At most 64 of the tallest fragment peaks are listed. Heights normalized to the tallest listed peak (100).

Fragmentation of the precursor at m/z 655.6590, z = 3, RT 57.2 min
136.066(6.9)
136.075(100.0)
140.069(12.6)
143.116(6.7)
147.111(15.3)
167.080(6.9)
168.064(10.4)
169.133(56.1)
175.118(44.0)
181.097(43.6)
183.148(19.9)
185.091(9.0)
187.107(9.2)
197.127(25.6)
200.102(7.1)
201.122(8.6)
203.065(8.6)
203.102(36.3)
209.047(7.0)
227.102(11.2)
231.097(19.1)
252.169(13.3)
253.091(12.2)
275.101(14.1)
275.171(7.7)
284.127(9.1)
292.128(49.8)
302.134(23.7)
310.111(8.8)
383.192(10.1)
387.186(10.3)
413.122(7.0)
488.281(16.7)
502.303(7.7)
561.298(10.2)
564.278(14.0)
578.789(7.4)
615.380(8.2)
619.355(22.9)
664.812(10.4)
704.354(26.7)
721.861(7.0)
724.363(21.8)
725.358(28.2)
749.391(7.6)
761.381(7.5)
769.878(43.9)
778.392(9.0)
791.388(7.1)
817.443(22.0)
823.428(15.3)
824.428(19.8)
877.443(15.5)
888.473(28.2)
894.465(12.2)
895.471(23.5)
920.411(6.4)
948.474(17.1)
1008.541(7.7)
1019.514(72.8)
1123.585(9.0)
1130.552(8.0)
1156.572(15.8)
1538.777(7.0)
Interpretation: TEPVPIGDHAAEEPSFIR
Estimated confidence: secure
Molecular formula: C87H133N23O29
Theoretical neutral mass: 1963.9640 Da
Cleavages seen: 9 of 17
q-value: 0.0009
Protein: Uncharacterized protein (NITMOv2_2369, A0A0K2GD43)
Protein positions: 3-20
Observed mass: 1963.955 Da
Cleavage: one end was not made by the enzyme
Order taken from the database: T1-E2, P3-V4, P5-I6, G7-D8, P14-I17
Assignments: y1 (175.118); a2 (203.102); b2 (231.097); internal GDH (310.111); internal PIGD (383.192); y10(2+) (578.789); y5 (619.355); y12(2+) (664.812); y14(2+) (769.878); b8-H2O (791.388); y7 (877.443); y8 (948.474); y9 (1019.514); y10 (1156.572)

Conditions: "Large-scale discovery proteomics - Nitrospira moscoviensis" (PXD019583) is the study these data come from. The sample material stems from Nitrospira moscoviensis. Sample details: run type: fraction series; strain: M-1; genome: NZ_CP011801.1; material: cells; medium: NOB mineral salts medium with nitrite; setting: membrane bioreactor, steady state; extract: soluble protein fraction, high pH reversed-phase fractionated; fraction: high pH fraction 3. Cleavage enzyme: trypsin. Acquisition was done on Q Exactive.